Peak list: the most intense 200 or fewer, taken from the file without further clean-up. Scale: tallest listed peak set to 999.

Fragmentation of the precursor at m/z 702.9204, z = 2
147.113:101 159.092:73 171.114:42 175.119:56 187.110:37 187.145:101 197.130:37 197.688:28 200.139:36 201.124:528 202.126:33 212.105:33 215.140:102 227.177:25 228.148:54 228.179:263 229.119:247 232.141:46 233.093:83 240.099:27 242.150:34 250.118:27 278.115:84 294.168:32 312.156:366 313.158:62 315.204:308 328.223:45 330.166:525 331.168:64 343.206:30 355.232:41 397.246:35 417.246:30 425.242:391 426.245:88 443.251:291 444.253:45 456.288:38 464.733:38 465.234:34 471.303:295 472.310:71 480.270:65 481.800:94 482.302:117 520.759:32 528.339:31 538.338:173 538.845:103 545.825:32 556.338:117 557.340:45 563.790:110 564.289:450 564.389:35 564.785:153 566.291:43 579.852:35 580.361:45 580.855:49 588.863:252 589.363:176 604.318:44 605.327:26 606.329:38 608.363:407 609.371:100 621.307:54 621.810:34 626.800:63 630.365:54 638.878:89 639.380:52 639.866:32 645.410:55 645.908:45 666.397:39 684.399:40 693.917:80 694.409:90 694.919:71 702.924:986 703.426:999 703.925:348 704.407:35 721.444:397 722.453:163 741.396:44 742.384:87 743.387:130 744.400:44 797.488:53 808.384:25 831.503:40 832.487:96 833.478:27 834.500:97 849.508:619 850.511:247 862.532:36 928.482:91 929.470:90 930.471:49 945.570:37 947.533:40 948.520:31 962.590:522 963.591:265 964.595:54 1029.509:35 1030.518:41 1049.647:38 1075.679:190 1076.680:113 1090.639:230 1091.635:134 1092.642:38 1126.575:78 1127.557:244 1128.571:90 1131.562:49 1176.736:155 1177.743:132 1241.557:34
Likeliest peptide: DITLLQLHRPAK
Match confidence: very high
Modifications: none; Chemical formula: C63H109N19O17; Monoisotopic mass: 1403.8249 Da; Share of listed intensity explained: 73%; Bonds covered: 10 of 11; From protein: tryptase (LOC100067932, F6UD89); Residues: 142-153; Observed mass: 1403.826 Da
Assignments:
mz,ion
703.426,p^2+ 13C
702.924,p^2+
849.508,y7
201.124,a2
330.166,b3
962.590,y8
608.363,y5
721.444,y6
425.242,b4-H2O
312.156,b3-H2O
703.925,p^2+ 13C2
315.204,y3
471.303,y4
443.251,b4
963.591,y8 13C
588.863,y10^2+
850.511,y7 13C
229.119,b2
1090.639,b9
1075.679,y9
589.363,y10^2+ 13C
538.338,y9^2+
722.453,y6 13C
1176.736,y10
1091.635,b9 13C
1177.743,y10 13C
556.338,b5
1076.680,y9 13C
215.140,internal IT
147.113,y1
187.145,internal IT-CO
609.371,y5 13C
832.487,y7-NH3
481.800,y8^2+
694.409,p-NH3^2+
426.245,b4-H2O 13C
693.917,p-H2O^2+
472.310,y4 13C
331.168,b3 13C
313.158,b3-H2O 13C
645.410,y11^2+
964.595,y8 13C2
797.488,b7
580.361,y10-NH3^2+
557.340,b5 13C
328.223,internal ITL
645.908,y11^2+ 13C
444.253,b4 13C
684.399,b6
666.397,b6-H2O
1092.642,b9 13C2
945.570,y8-NH3
197.130,internal IT-H2O
200.139,y2-H2O
579.852,y10-H2O^2+
242.150,internal LQ
202.126,a2 13C
294.168,internal HR
545.825,b9^2+
528.339,a5
227.177,internal LL

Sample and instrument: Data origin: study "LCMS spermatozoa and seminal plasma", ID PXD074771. Taxonomy: Equus caballus. Recorded for this sample: material: spermatozoa (semen pellet). Digestion: trypsin. For these measurements the instrument was Q Exactive HF and fragmentation was done by HCD.